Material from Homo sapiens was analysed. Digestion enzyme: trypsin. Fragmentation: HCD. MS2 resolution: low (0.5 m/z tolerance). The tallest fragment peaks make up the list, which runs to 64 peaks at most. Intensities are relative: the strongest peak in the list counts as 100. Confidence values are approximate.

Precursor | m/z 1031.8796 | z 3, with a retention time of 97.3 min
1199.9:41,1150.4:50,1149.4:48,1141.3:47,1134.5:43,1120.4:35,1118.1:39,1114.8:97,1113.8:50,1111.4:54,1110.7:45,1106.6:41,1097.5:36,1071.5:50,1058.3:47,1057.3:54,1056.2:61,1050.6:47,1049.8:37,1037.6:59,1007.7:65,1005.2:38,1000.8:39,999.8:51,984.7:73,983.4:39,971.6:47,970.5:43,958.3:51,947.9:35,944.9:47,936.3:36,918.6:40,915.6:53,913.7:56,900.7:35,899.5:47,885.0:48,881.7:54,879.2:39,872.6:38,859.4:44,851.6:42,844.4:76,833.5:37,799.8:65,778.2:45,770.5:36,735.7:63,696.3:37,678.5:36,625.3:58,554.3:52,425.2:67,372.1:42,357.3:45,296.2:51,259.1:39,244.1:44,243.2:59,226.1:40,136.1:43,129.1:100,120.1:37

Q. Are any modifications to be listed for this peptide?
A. Yes, it bears cyclisation to pyroglutamate on the N-terminus.

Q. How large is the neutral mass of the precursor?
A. 3092.617 Da, obtained as 3 × (m/z − 1.00728).

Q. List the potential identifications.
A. [Gln->pyro-Glu]-QALEEAATADLDITEINKLTAEAIQTPLK
Probability correct: 99%

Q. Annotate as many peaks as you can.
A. 129.1 y1-H2O; 425.2 b4; 1056.2 y19(2+); 625.3 b6; 554.3 b5; 296.2 b3; 999.8 y18(2+); 1071.5 y10; 1113.8 y20(2+); 1149.4 y21(2+); 899.5 y8; 357.3 y3; 778.2 b15(2+); 970.5 y9; 1199.9 y22(2+); 983.4 b10; 696.3 b7; 770.5 y7

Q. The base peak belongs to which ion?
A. m/z 129.1 is labelled y1-H2O, which refers to the last residue (K), charge 1+ after loss of water.